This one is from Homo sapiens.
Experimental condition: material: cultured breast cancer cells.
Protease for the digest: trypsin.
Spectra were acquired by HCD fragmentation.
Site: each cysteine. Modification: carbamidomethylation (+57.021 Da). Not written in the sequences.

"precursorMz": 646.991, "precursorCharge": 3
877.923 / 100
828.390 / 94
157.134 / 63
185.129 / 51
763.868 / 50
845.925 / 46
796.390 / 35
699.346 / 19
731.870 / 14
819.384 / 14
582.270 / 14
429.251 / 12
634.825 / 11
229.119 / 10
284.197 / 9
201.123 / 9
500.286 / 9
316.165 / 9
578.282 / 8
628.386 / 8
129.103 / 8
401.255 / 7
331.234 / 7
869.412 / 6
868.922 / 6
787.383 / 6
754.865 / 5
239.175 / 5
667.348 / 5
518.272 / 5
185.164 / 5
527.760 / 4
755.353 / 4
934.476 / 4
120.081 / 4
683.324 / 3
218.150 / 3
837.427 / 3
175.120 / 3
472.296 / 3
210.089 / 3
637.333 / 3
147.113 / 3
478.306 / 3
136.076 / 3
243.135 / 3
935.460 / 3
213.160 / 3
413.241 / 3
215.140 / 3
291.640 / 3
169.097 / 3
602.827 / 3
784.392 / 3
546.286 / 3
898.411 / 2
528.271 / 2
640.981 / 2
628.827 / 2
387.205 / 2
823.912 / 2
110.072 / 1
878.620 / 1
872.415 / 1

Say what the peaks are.
877.92 = y14++; 828.39 = y13++; 157.13 = a2; 185.13 = b2; 763.87 = y12++; 845.93 = y14-CH4SO++; 796.39 = y13-CH4SO++; 699.35 = y11++; 731.87 = y12-CH4SO++; 819.38 = y13-H2O++; 582.27 = y4; 634.83 = y10++; 229.12 = int VE; 284.20 = b3; 201.12 = int VE-CO; 500.29 = int EITR; 578.28 = y9++; 869.41 = y14-NH3++; 868.92 = y14-H2O++; 754.87 = y12-H2O++; 667.35 = y11-CH4SO++; 518.27 = y4-CH4SO; 185.16 = int LV-CO; 527.76 = y8++; 755.35 = y12-NH3++; 683.32 = y5; 175.12 = y1; 136.08 = Y immonium; 243.14 = int EI; 213.16 = int LV; 413.24 = b4; 215.14 = int IT; 291.64 = y4++; 602.83 = y10-CH4SO++; 546.29 = y9-CH4SO++; 898.41 = y7; 628.83 = b11++

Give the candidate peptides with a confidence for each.
ALVEEEITRNTTPM[Oxidation]YR, near certain, 99%